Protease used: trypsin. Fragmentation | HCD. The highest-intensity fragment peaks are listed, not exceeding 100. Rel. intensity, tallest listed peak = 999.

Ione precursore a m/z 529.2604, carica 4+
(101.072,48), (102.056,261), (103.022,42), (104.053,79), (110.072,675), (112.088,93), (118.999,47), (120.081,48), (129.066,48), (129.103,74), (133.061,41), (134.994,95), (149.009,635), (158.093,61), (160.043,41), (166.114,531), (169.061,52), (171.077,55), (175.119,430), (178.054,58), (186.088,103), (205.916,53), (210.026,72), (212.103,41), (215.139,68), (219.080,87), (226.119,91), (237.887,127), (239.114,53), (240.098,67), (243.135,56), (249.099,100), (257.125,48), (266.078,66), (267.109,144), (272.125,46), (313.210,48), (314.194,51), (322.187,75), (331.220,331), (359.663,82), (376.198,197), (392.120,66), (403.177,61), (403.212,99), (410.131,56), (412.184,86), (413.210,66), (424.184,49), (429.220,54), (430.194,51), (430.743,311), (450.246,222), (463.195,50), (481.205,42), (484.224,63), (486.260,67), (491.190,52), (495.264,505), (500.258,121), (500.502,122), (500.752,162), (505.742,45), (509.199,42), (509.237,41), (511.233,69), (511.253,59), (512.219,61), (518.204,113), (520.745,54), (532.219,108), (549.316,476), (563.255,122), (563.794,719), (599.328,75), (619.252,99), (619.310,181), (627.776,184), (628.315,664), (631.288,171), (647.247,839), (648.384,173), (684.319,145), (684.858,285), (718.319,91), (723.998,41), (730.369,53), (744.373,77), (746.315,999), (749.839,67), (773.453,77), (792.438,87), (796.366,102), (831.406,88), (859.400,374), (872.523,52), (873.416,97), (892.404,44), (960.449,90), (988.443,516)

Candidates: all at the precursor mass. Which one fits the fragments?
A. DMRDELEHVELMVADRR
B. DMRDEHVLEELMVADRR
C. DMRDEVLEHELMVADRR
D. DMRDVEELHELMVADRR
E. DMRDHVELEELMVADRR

C.

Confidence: 99%
Peak identities:
imm(E) 102.06
imm(M) 104.05
imm(H) 110.07
imm(R-NH3) 112.09
y1-NH3+ 158.09
y2++ 166.11
y1+ 175.12
int(LE-CO) 215.14
a2+ 219.08
int(EH-CO) 239.11
int(LE) 243.14
int(EH-H2O) 249.10
int(EH) 267.11
y2-H2O+ 313.21
y2-NH3+ 314.19
y2+ 331.22
y9+++ 376.20
b3+ 403.18
y3-NH3+ 429.22
y7++ 430.74
y8-H2O++ 486.26
y8++ 495.26
y4-NH3+ 500.26
y16++++ 500.50
y16++++ iso1 500.75
int(LEHE) 509.24
int(HELM) 511.23
b4+ 518.20
int(MRDE) 532.22
b9++ 563.26
y9++ 563.79
y5-NH3+ 599.33
a5+ 619.25
y10-H2O++ 619.31
b10++ 627.78
y10++ 628.32
b5+ 647.25
b11++ 684.32
y11++ 684.86
a6+ 718.32
y6-NH3+ 730.37
b6+ 746.32
b12++ 749.84
a7+ 831.41
b7+ 859.40
b15++ 892.40
a8+ 960.45
b8+ 988.44